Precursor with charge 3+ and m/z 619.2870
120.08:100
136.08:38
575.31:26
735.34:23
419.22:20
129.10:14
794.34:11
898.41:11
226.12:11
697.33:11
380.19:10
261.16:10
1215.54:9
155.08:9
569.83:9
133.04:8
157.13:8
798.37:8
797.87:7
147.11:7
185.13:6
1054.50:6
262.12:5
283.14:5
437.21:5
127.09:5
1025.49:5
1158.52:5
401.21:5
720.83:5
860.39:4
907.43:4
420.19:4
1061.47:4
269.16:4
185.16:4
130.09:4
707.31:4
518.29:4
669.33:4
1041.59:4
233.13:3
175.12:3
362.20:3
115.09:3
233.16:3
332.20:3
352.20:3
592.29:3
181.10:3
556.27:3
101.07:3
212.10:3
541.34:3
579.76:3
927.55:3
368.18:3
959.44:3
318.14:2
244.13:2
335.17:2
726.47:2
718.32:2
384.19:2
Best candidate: GGFPGPQGPYYC(+57.02)GVGTNK
ID confidence: 0.99
Competing matches: -
Modifications: carbamidomethylation on C12; Elemental formula: C83H118N22O25S; Error: +1.8 ppm; Intensity explained: 74%; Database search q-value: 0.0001; From protein: Glutamine synthetase (LOC116301296, A0A6P8II22); Protein positions: 156-173; Precursor neutral mass: 1854.839 Da; Residues the ladder does not order: G1-F3, P4-G5, P6-Q7
Explained peaks:
147.11,y1 +K
261.16,y2 +N
362.20,y3 +T
419.22,y4 +G
518.29,y5 +V
575.31,y6 +G
735.34,y7 +C(+57.02)
368.18,y7^2
898.41,y8 +Y
1061.47,y9 +Y
1158.52,y10 +P
579.76,y10^2
1215.54,y11 +G
720.83,y13^2 +PQ
797.87,y15^2 +PG
262.12,b3 +GGF
129.10,y1-H2O
130.09,y1-NH3
244.13,y2-NH3
401.21,y4-H2O
718.32,y7-NH3
127.09,PG-CO internal
155.08,PG internal
226.12,PQ internal
283.14,GPQ internal
318.14,GPY internal
380.19,PGPQ internal
437.21,PGPQG internal
101.07,Imm-Q
120.08,Imm-F
133.04,Imm-C(cam)
136.08,Imm-Y
798.37,y15^2 13C

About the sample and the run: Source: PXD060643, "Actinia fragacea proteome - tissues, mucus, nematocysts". The sample derives from Actinia fragacea. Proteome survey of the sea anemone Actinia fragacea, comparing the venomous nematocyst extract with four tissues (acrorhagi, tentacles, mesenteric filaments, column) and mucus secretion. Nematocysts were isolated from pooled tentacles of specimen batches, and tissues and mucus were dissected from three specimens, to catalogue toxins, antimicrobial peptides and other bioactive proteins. Recorded for this sample: material: nematocysts; extract: SDT buffer protein extract, trypsin digest. Protein cleavage by trypsin. What were the spectra measured on? Q Exactive HF.